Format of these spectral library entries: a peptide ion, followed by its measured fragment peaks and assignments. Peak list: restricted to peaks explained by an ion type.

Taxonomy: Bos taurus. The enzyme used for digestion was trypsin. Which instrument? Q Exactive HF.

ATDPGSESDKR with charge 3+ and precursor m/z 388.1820
84.045	13	imm E-18
84.081	28	imm K-17
88.040	5	imm D
102.055	14	imm E
112.087	6	imm R-17
145.097	26	a2
155.081	19	b2-18
173.092	17	b2
175.119	29	y1
270.108	10	b3-18
292.478	10	y8^3+
303.214	35	y2
429.206	6	y8-18^2+
438.214	100	y8^2+
495.725	9	y9^2+
573.214	9	internal-PGSESD
721.347	7	y6
778.363	14	y7
875.418	6	y8
Confidence: very high, 99%

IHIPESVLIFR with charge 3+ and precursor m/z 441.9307
120.081	100	imm F
175.119	19	y1
251.150	39	b2
322.187	38	y2
364.235	78	b3
435.270	57	y3
548.353	64	y4
659.347	12	b6-18
776.423	14	b7
Confidence: very high, 99%

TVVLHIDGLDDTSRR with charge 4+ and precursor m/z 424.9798
173.128	100	a2
175.119	18	y1
201.123	26	b2
251.151	19	y4-18^2+
260.154	28	y4^2+
317.673	19	y5^2+
350.220	12	internal-VLH
428.880	69	y11^3+
460.233	40	y8^2+
466.575	8	y12^3+
466.910	12	y12^3+ isotope
499.600	11	y13^3+
517.750	33	y9^2+
519.295	6	y4
574.289	58	y10^2+
642.815	33	y11^2+
699.351	10	y12^2+
Confidence: very high, 99%